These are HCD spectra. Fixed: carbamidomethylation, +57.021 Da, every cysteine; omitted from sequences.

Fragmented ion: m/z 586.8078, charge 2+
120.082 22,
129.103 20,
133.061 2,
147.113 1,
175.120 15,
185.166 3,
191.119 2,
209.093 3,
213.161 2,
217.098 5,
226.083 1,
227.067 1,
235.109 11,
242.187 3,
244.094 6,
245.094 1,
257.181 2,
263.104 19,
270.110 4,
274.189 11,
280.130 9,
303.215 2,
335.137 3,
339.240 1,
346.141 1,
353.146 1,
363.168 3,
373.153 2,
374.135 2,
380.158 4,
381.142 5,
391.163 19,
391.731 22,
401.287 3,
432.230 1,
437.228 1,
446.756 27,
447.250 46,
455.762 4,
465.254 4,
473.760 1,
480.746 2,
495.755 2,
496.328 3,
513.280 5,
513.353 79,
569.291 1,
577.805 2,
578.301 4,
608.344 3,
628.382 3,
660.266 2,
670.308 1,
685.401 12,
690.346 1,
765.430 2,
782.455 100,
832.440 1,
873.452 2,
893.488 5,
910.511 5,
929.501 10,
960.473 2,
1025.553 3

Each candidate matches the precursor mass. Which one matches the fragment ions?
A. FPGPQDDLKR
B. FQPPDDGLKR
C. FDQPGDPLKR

Result: C, FDQPGDPLKR. How many b and y ions does each candidate match? 4 for A, 4 for B and 13 for C.

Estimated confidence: 99%
Peak annotations: y1 175.120, y2 303.215, y4 513.353, y5 628.382, y6 685.401, y7 782.455, y7²⁺ 391.731, y8 910.511, y8²⁺ 455.762, y9²⁺ 513.280, b2 263.104, b3 391.163, b6 660.266, y4-NH3 496.328, y7-NH3 765.430, y8-NH3 893.488, y8-H2O²⁺ 446.756, y8-NH3²⁺ 447.250, b2-H2O 245.094, b3-H2O 373.153, b3-NH3 374.135, a2 235.109, a3 363.168, prec-H2O²⁺ 577.805, prec-NH3²⁺ 578.301, internal LK 242.187, internal DQ 244.094, internal PGD 270.110, internal PLK 339.240, internal PGDPLK 608.344, imm(F) 120.082